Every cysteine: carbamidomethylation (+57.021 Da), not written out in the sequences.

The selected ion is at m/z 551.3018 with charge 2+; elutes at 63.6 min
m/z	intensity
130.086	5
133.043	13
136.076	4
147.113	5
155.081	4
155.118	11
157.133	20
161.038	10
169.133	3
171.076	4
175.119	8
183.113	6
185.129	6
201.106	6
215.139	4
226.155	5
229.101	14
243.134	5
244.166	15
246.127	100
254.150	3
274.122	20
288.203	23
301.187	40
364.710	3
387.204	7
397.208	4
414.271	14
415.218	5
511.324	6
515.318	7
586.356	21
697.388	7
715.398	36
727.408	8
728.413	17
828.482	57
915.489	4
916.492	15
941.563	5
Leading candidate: CILEATIGPK, probability 99%
Modified residues: only the fixed ones; Chemical formula: C48H84N12O15S; Monoisotopic mass: 1100.5900 Da; Error: -0.8 ppm; Matched intensity: 68%; Bond coverage: 9 of 9; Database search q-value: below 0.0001; Neutral mass: 1100.589 Da; Stretches of unproven order: none
Fragment assignments:
147.113: y(1)
244.166: y(2)
301.187: y(3)
414.271: y(4)
515.318: y(5)
586.356: y(6)
715.398: y(7)
828.482: y(8)
941.563: y(9)
274.122: b(2)
387.204: b(3)
130.086: y(1)-NH3
226.155: y(2)-H2O
697.388: y(7)-H2O
133.043: a(1)
246.127: a(2)
155.081: internal-GP
215.139: internal-TI
243.134: internal-LE
415.218: internal-LEAT

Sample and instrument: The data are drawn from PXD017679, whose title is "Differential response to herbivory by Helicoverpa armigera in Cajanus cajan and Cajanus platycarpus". The sample originates from Cajanus cajan. Experimental condition: material: leaf. The digestion used trypsin. Instrument for these spectra: Q Exactive HF.